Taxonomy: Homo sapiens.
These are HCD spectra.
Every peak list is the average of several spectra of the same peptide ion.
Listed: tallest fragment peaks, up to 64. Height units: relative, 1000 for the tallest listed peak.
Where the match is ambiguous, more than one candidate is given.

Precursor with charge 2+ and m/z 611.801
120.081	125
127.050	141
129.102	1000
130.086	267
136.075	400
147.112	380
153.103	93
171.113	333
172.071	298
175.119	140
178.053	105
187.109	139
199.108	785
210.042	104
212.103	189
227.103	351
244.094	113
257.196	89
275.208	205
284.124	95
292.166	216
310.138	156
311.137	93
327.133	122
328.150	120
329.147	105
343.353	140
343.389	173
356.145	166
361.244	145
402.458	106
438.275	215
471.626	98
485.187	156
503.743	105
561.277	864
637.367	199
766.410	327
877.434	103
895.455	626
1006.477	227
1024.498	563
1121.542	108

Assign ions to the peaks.
y1 +K	147.11
y2 +K	275.21
y3 +Y	438.28
y5 +AQ	637.37
y6 +E	766.41
y7 +E	895.46
y8 +E	1024.50
y9 +P	1121.54
y9++	561.28
b2 +TP	199.11
b3 +E	328.15
y1-H2O	129.10
y1-NH3	130.09
y2-H2O	257.20
y7-H2O	877.43
y8-H2O	1006.48
y8-H2O++	503.74
b3-H2O	310.14
a2	171.11
internal-PE	227.10
internal-YK	292.17
internal-EAQ-H2O	311.14
internal-EAQ	329.15
internal-PEE	356.15
internal-PEEE	485.19
Y immonium	136.08

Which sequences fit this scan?
1. TPEEEAQYKK - 99%

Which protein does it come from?
Calmodulin-like protein 5 (CALML5, Q9NZT1), residues 6 to 15.

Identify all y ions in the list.
y1, y2, y3, y5, y6, y7, y8 and y9.